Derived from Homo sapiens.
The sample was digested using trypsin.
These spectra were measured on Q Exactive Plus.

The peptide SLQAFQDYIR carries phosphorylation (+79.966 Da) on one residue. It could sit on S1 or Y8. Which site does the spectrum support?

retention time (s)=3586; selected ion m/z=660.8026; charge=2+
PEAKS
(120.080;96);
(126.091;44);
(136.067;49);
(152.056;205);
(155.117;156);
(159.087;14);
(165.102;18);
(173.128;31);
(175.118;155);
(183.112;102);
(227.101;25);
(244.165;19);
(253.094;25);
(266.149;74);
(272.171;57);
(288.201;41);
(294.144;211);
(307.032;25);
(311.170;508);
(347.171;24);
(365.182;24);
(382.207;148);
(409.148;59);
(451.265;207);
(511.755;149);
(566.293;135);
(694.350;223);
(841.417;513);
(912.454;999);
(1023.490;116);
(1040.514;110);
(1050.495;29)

Looking at y5 at 694.350, y6 at 841.417 and y7 at 912.454, the match is with S1, not with Y8. Site: S1. Peptide: S[Phospho]LQAFQDYIR.

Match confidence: 99%
Fragment assignments:
| m/z | ion |
|---|---|
| 120.080 | imm(F) |
| 175.118 | y1 |
| 183.112 | b2-H3PO4 |
| 253.094 | a2 |
| 288.201 | y2 |
| 311.170 | b3-H3PO4 |
| 347.171 | int. QAF |
| 382.207 | b4-H3PO4 |
| 409.148 | b3 |
| 451.265 | y3 |
| 511.755 | y8-H2O++ |
| 566.293 | y4 |
| 694.350 | y5 |
| 841.417 | y6 |
| 912.454 | y7 |
| 1023.490 | y8-NH3 |
| 1040.514 | y8 |